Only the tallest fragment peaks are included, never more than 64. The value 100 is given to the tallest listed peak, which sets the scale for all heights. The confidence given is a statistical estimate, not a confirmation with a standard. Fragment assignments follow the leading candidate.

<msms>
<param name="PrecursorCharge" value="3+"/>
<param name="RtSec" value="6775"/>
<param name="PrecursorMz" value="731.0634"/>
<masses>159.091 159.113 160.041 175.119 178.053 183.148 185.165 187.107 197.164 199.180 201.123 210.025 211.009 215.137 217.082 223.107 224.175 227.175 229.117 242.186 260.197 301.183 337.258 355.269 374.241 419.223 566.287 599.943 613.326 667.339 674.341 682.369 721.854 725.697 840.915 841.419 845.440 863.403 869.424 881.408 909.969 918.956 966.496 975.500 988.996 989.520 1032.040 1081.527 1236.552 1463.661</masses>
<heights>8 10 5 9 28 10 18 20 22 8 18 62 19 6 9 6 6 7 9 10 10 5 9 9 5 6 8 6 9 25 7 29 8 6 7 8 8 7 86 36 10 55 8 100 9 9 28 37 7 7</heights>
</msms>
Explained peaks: 260.197 y2 +LK, 374.241 y3 +N, 301.183 y5^2 +VQ, 682.369 y12^2, 840.915 y15^2 +SDD, 869.424 y16^2 +G, 918.956 y17^2 +V, 975.500 y18^2 +L, 1032.040 y19^2 +L, 242.186 b2 +KL, 355.269 b3 +L, 845.440 b16^2, 966.496 b18^2 +QN, 224.175 b2-18, 337.258 b3-18, 199.180 internal-LL-28, 201.123 internal-DL-28, 215.137 internal-LT, 227.175 internal-LL, 229.117 internal-DL, 841.419 y15^2 13C
Proposed peptide: KLLVGSDDYGRDLTGVQNLK, probability 0.99
Elemental formula: C95H159N27O32
Calculated mass: 2190.1644 Da
From protein: Spectrin alpha chain (alpha-Spec, P13395)
Organism: Drosophila melanogaster
Neutral mass: 2190.168 Da
Residues whose order the peaks leave open: S6-D8, Y9-G15, L19-K20

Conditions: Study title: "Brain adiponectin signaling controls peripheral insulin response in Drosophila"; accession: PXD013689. The biological material was derived from Drosophila melanogaster. Proteolysis was carried out with trypsin. Acquisition instrument: Q Exactive.